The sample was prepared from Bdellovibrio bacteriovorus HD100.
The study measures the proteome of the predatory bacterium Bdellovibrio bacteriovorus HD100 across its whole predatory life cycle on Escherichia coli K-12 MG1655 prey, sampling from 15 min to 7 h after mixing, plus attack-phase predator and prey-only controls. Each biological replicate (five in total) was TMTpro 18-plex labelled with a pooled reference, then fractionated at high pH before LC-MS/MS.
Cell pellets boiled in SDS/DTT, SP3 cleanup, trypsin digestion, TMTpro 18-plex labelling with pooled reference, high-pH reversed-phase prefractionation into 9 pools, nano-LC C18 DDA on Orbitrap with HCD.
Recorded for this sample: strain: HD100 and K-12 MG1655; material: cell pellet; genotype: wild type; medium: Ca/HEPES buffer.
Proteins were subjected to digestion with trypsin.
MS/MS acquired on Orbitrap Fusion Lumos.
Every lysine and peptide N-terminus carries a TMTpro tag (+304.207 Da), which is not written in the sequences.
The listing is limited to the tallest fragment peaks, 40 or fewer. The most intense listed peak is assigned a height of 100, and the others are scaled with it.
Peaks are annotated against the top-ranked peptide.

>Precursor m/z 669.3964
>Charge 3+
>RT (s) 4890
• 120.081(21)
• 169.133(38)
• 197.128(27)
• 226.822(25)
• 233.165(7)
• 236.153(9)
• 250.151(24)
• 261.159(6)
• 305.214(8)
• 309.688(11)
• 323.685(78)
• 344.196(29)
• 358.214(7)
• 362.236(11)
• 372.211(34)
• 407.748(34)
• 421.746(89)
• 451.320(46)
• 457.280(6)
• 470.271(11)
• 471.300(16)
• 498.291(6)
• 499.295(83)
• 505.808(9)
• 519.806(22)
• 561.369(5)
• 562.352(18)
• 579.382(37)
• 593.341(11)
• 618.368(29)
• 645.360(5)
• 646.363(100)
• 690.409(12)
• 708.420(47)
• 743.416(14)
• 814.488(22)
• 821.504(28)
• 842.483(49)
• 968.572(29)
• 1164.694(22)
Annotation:
mz,ion
120.08,Imm-F
169.13,int PV-CO
197.13,int PV
233.17,int FL-CO
250.15,b2 2+
261.16,int FL
305.21,whole tag
323.69,b3 2+
344.20,int FPV
362.24,b1
372.21,b4 2+
421.75,b5 2+
451.32,y1
457.28,int PVFL
470.27,b6 2+
471.30,a2
499.30,b2
519.81,b7 2+
561.37,y2-H2O
562.35,y2-NH3
579.38,y2
593.34,b8 2+
618.37,a3
646.36,b3
690.41,y3-H2O
708.42,y3
743.42,b4
814.49,a5
821.50,y4
842.48,b5
968.57,y5
1164.69,y7
Leading candidate: GHFPVPVFLEQK - 99%
Share of listed intensity explained: 90%
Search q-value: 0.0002
Stretches of unproven order: none